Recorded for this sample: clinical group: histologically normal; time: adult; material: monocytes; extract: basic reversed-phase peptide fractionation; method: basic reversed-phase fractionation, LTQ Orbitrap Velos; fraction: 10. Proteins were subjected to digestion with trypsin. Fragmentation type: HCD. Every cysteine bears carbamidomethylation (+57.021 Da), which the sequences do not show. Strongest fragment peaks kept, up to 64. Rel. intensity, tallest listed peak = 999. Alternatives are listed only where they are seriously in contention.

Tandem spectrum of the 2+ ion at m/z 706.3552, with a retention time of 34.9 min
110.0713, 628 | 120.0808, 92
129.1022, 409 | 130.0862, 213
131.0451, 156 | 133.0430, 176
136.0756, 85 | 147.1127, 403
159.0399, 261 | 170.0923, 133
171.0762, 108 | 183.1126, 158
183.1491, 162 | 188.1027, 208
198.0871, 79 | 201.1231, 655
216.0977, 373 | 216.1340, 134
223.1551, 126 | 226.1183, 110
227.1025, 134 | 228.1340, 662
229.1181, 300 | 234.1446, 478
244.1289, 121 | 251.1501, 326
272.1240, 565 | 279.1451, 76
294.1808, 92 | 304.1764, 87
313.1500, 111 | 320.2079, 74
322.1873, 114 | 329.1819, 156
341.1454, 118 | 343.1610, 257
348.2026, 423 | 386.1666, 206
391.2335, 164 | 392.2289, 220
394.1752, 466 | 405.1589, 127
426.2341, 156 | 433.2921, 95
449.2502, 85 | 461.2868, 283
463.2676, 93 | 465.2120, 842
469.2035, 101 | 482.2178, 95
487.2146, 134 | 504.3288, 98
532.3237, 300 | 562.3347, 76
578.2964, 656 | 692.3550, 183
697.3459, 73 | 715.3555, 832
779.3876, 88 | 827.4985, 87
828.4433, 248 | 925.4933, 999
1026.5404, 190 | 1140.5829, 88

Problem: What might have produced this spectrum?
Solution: [+43.0058]-DLNTPLHLACSK (high, 99%)

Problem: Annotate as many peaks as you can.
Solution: y8+ (925.49), y4+ (465.21), y6+ (715.36), internal LN (228.13), y5+ (578.30), immonium H (110.07), b2+ (272.12), y2+ (234.14), y3+ (394.18), internal PLH (348.20), y1-H2O+ (129.10), y1+ (147.11), internal NT (216.10), internal LH (251.15), internal PLHLA (532.32), internal PLHL (461.29), b1+ (159.04), y7+ (828.44), y1-NH3+ (130.09), internal NT-CO (188.10), b3+ (386.17), y9+ (1026.54), internal PLHLAC (692.36), immonium C(cam) (133.04), a1+ (131.05), internal LNT (329.18), internal LNTP (426.23), y2-H2O+ (216.13), b4+ (487.21), internal LH-CO (223.16), a2+ (244.13), internal HLA (322.19), internal NTP (313.15), b4-H2O+ (469.20), internal HLAC (482.22), y10+ (1140.58), internal TPLH (449.25), internal NT-H2O (198.09), b6+ (697.35)

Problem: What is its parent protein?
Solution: Serine/threonine-protein phosphatase 6 regulatory ankyrin repeat subunit B (ANKRD44, Q8N8A2), residues 905 to 916.

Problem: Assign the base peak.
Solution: Assignment for m/z 925.4933: y8+, i.e. the last 8 residues (PLHLACSK), charge 1+.

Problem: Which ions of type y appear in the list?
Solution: y1, y2, y3, y4, y5, y6, y7, y8, y9 and y10.

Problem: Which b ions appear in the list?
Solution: b1, b2, b3, b4 and b6.